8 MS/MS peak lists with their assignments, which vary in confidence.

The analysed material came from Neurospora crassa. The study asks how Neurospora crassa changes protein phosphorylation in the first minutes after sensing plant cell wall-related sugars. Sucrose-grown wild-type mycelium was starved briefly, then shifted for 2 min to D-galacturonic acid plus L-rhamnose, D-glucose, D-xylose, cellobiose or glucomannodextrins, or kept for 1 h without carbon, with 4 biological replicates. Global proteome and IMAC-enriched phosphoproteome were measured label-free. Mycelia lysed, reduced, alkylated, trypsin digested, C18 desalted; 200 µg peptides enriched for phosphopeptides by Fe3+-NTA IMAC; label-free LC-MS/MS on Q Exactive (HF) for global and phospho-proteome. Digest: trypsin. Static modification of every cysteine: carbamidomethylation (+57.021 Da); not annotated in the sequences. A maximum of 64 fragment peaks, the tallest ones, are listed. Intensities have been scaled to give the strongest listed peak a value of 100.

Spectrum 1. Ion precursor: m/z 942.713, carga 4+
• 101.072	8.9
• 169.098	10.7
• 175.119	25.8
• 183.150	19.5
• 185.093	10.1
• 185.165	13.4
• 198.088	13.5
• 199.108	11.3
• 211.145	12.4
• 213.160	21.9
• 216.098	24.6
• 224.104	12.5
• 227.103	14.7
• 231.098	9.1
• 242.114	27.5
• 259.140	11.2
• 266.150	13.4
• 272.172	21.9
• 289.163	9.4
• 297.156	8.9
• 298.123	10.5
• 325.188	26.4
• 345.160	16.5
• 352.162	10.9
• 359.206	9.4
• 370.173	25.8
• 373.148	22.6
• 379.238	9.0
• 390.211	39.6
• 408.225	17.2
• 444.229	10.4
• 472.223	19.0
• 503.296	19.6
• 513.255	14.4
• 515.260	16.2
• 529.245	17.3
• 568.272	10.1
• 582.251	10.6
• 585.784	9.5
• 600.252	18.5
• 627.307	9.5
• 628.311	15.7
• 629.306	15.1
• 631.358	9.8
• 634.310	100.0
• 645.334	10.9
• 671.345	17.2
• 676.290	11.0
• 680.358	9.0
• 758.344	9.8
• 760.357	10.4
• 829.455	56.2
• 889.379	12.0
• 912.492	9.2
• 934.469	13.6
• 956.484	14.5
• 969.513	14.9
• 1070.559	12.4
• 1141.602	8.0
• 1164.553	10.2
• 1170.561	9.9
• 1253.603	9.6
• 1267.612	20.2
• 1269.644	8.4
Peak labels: 175.12 [y1 +R], 390.21 [y3 +SQ], 503.30 [y4 +I], 631.36 [y5 +Q], 829.46 [y7 +PT], 231.10 [b2 +TE], 1164.55 [b12], 912.49 [y8-H3PO4], 969.51 [y9-H3PO4], 1070.56 [y10-H3PO4], 1141.60 [y11-H3PO4], 1269.64 [y12-H3PO4], 582.25 [b6-H2O], 224.10 [internal PGS-H2O], 242.11 [internal PGS], 266.15 [internal PAP], 325.19 [internal PIN], 345.16 [internal GMVG], 370.17 [internal PGSQ], 379.24 [internal PAPI], 472.22 [internal PSGMV], 529.25 [internal PSGMVG], 568.27 [internal PGSQPT], 101.07 [imm. Q]
Proposed sequence: TEPGSQPTPTPAPINTAIPSGMVGVQATGT(ph)PTQISQR (confidence 90%)
Backbone bonds with an ion: 7 of 36; From protein: Transcription initiation factor TFIID subunit 12 domain-containing protein (NCU02223, Q7S4H0)

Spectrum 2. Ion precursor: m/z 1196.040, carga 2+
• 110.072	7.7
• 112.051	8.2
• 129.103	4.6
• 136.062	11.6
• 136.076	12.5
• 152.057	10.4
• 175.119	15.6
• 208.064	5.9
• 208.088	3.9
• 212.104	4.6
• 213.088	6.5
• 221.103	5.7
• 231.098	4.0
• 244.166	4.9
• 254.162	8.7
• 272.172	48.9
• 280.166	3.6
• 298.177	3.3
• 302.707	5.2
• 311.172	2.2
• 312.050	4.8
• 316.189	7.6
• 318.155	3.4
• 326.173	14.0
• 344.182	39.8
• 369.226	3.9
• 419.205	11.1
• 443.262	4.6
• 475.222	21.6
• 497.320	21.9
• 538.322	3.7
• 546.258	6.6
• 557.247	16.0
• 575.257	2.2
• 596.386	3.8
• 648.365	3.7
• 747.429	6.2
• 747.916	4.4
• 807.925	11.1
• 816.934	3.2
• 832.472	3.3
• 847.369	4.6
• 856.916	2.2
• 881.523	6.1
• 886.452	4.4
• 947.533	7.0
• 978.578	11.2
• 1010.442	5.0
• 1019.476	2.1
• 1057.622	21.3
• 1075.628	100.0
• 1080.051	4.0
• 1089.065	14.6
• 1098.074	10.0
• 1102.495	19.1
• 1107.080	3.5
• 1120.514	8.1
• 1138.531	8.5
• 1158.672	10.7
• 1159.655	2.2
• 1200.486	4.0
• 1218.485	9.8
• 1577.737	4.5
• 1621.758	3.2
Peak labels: 244.17 [y2 +PK], 497.32 [y4 +PR], 596.39 [y5 +V], 881.52 [y8 +PST], 978.58 [y9 +P], 1075.63 [y10 +P], 538.32 [y10²⁺], 231.10 [b2 +(ac)-ST], 344.18 [b3 +I], 475.22 [b4 +M], 546.26 [b5 +A], 129.10 [y1-H2O], 1057.62 [y10-H2O], 1158.67 [y11-H3PO4], 648.37 [y12-H3PO4²⁺], 213.09 [b2-H2O], 326.17 [b3-H2O], 1218.49 [b11-H3PO4], 316.19 [a3], 254.16 [internal PR], 280.17 [internal TVP-H2O], 298.18 [internal TVP], 110.07 [imm. H]
Proposed sequence: (ac)-STIMASS(ph)PTHT(ph)PPPSTVPRPK (confidence 75%) / (ac)-STIMAS(ph)SPTHT(ph)PPPSTVPRPK (confidence 15%) / (ac)-STIMASSPT(ph)HT(ph)PPPSTVPRPK (confidence 5%)
Localization is not certain.
From protein: Glc8 protein (NCU08859, V5ILS5)

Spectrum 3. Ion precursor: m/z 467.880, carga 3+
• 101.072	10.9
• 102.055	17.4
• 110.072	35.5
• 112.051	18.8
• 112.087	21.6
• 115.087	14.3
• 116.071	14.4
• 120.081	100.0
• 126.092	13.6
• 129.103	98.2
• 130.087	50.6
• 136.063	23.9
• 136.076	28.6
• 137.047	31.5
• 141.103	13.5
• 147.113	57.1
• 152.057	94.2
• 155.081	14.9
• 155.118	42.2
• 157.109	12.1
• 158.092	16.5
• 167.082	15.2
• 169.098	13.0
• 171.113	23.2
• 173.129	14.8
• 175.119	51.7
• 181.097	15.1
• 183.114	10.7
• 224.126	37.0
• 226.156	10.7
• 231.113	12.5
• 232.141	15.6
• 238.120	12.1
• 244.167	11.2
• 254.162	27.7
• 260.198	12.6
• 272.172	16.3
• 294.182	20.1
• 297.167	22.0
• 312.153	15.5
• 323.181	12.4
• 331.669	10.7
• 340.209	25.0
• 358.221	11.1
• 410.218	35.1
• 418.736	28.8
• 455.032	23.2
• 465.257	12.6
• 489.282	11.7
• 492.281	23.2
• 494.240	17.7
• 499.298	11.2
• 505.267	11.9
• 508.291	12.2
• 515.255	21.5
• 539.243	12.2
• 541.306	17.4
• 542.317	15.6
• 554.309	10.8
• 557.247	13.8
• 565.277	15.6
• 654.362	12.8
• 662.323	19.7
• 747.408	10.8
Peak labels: 147.11 [y1 +K], 294.18 [y2 +F], 492.28 [y4 +PT], 297.17 [y5²⁺ +T], 747.41 [y7 +PG], 254.16 [b2 +RP], 129.10 [y1-H2O], 130.09 [y1-NH3], 323.18 [b3-H3PO4], 410.22 [b4-H3PO4], 557.25 [b5-H3PO4], 112.09 [imm. R-NH3], 120.08 [imm. F]
Proposed sequence: RPS(ph)SM(ox)PGTPTFK (confidence 60%) / RPSS(ph)M(ox)PGTPTFK (confidence 35%)
Localization is not certain.
From protein: CBM21 domain-containing protein (NCU08779, U9W3Q8)

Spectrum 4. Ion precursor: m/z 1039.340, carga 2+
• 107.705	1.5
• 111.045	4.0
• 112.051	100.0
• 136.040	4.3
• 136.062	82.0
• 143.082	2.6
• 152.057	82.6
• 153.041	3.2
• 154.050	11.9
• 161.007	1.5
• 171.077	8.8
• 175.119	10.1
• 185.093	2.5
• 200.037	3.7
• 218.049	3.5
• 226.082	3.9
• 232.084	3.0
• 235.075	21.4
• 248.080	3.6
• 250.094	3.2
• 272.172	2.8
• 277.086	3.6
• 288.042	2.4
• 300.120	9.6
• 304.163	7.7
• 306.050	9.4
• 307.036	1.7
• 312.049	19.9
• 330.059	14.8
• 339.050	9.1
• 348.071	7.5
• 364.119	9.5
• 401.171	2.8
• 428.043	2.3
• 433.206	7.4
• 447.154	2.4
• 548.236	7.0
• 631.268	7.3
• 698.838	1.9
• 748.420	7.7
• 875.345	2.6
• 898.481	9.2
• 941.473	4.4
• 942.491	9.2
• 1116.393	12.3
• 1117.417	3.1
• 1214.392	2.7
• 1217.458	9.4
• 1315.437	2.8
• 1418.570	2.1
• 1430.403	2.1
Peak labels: 175.12 [y1 +R], 304.16 [y2 +E], 433.21 [y3 +E], 548.24 [y4 +D], 235.08 [b2 +SM(ox)], 364.12 [b3 +E], 631.27 [y5-H3PO4], 875.35 [y7-H3PO4], 1214.39 [y10-H3PO4], 1315.44 [y11-H3PO4], 171.08 [b2-CH4SO], 300.12 [b3-CH4SO], 401.17 [b4-CH4SO], 447.15 [b4-H2O]
Proposed sequence: SM(ox)ETSLTGS(ph)DEDT(ph)DEER (confidence 45%) / SM(ox)ETSLT(ph)GSDEDT(ph)DEER (confidence 25%) / SM(ox)ETS(ph)LTGSDEDT(ph)DEER (confidence 10%) / SM(ox)ET(ph)SLTGSDEDT(ph)DEER (confidence 5%)
Localization is not certain.
From protein: CBM21 domain-containing protein (NCU08779, U9W3Q8)

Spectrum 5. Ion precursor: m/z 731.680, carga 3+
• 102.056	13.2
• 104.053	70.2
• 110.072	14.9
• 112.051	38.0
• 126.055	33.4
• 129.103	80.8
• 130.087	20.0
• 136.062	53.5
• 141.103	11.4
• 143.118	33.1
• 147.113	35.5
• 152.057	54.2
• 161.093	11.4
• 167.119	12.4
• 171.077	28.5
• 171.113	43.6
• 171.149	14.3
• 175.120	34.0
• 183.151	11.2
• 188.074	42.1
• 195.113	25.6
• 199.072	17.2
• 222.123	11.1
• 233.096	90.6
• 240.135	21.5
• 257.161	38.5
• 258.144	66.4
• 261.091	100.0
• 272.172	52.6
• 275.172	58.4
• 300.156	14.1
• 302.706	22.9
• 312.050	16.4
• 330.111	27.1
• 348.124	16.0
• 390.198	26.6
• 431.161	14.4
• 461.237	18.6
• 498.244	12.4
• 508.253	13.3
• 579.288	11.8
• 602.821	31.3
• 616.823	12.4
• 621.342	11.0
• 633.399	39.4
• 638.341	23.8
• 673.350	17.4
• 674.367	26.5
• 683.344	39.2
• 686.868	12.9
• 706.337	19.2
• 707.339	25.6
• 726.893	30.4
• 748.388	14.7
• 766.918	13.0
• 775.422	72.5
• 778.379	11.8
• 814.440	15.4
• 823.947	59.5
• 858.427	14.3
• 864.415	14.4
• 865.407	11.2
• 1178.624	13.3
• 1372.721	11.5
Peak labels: 147.11 [y1 +K], 275.17 [y2 +Q], 390.20 [y3 +D], 461.24 [y4 +A], 748.39 [y7 +STV], 261.09 [b2 +ME], 348.12 [b3 +S], 129.10 [y1-H2O], 130.09 [y1-NH3], 257.16 [y2-H2O], 258.14 [y2-NH3], 726.89 [y14-H3PO4²⁺], 775.42 [y15-H3PO4²⁺], 823.95 [y16-H3PO4²⁺], 330.11 [b3-H2O], 431.16 [b4-H2O], 233.10 [a2], 102.06 [imm. E], 104.05 [imm. M]
Proposed sequence: MESTPPPATRVPT(ph)STVADQK (confidence 65%) / MESTPPPAT(ph)RVPTSTVADQK (confidence 15%) / MESTPPPATRVPTS(ph)TVADQK (confidence 15%) / MESTPPPATRVPTST(ph)VADQK (confidence 5%)
Localization is not certain.
From protein: Coronin (crn, Q7RXM4)

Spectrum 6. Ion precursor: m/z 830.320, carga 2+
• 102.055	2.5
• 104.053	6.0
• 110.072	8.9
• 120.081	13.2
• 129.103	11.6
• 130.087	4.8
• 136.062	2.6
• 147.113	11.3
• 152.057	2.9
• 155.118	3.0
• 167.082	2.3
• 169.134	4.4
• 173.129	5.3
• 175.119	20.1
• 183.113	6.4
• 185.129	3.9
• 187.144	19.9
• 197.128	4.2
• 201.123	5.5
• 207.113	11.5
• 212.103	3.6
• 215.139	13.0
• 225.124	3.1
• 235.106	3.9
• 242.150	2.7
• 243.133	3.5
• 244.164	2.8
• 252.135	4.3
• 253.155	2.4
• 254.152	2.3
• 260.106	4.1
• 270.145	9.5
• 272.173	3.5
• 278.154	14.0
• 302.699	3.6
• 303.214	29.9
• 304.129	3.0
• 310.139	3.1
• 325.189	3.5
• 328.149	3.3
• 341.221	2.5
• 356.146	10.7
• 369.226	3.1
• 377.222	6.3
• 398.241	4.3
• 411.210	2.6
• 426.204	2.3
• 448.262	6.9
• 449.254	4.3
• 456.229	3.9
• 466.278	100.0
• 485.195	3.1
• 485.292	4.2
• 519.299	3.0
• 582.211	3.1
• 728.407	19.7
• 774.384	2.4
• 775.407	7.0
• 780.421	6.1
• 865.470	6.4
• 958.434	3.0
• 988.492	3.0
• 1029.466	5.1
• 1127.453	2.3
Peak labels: 147.11 [y1 +K], 278.15 [y2 +M], 377.22 [y3 +V], 448.26 [y4 +A], 519.30 [y5 +A], 201.12 [b2 +LS], 129.10 [y1-H2O], 130.09 [y1-NH3], 774.38 [y8-H3PO4], 485.20 [y9-H2O²⁺], 1127.45 [y11-H3PO4], 183.11 [b2-H2O], 270.15 [b3-H2O], 173.13 [a2], 242.15 [internal AAV], 104.05 [imm. M], 120.08 [imm. F]
Proposed sequence: LSSFAS(ph)DDS(ph)AAAVMK (confidence 65%) / LSS(ph)FASDDS(ph)AAAVMK (confidence 20%) / LSS(ph)FAS(ph)DDSAAAVMK (confidence 5%)
Localization is not certain.
From protein: Mannose-1-phosphate guanyltransferase (NCU02414, Q7S4E5)

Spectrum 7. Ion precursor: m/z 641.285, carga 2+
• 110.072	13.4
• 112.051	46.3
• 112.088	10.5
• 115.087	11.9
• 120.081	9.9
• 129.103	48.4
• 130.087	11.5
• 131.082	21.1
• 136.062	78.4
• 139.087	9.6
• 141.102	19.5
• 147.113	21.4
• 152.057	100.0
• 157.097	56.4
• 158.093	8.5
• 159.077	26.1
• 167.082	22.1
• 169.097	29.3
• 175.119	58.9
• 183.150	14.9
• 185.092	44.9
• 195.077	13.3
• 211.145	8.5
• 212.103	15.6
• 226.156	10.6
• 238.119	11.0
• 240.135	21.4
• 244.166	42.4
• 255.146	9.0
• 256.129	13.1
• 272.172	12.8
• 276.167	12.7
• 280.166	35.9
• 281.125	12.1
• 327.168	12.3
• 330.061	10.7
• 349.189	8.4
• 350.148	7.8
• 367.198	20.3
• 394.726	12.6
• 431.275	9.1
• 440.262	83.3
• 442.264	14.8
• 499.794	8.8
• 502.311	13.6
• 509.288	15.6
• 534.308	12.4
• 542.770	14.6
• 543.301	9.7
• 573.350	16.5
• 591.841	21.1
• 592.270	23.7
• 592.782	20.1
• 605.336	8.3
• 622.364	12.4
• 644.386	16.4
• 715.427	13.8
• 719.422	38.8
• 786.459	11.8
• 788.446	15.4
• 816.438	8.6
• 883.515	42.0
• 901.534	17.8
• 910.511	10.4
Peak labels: 175.12 [y1 +R], 440.26 [y4 +PPA], 185.09 [b2 +SP], 158.09 [y1-NH3], 509.29 [y5-H3PO4], 255.15 [y5-H3PO4²⁺], 622.36 [y6-H3PO4], 719.42 [y7-H3PO4], 167.08 [b2-H2O], 280.17 [b3-H2O], 367.20 [b4-H3PO4], 157.10 [a2], 112.09 [imm. R-NH3]
Proposed sequence: SPIS(ph)PIS(ph)PPAR (confidence 85%) / S(ph)PISPIS(ph)PPAR (confidence 10%)
Localization is not certain.
Backbone bonds with an ion: 3 of 10; From protein: Palmitoyltransferase pfa3 (ptr-3, Q7S7C5)

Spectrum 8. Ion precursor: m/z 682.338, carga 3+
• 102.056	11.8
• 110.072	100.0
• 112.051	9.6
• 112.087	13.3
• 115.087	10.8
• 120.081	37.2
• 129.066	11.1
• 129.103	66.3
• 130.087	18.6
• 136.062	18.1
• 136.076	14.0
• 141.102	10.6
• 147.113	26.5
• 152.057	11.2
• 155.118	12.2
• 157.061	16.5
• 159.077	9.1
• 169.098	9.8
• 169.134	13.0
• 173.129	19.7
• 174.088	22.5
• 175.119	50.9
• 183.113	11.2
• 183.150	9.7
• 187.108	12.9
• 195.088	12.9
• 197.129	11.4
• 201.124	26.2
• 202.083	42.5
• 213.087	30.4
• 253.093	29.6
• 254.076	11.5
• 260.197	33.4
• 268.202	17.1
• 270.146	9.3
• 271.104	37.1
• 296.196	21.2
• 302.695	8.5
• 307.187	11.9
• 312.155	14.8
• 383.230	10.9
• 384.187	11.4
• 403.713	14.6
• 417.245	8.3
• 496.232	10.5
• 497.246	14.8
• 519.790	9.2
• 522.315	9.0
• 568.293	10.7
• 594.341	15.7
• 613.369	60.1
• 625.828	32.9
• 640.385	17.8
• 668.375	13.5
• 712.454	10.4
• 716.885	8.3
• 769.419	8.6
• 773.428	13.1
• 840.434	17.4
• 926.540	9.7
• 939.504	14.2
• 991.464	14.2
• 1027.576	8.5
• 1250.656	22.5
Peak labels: 147.11 [y1 +K], 260.20 [y2 +L], 840.43 [y7], 939.50 [y8 +V], 519.79 [y9²⁺ +V], 1250.66 [y11 +PD], 625.83 [y11²⁺], 202.08 [b2 +NS], 129.10 [y1-H2O], 130.09 [y1-NH3], 568.29 [y10-H2O²⁺], 716.89 [y13-H3PO4²⁺], 773.43 [y14-H3PO4²⁺], 271.10 [b3-H2O], 384.19 [b4-H2O], 174.09 [a2], 312.16 [internal PDV], 110.07 [imm. H], 112.09 [imm. R-NH3]
Proposed sequence: NSSLLS(ph)LPDVVGDRHDLK (confidence 98%)
Backbone bonds with an ion: 7 of 17; From protein: alpha-1,3-glucan synthase (NCU08132, Q7S4J9)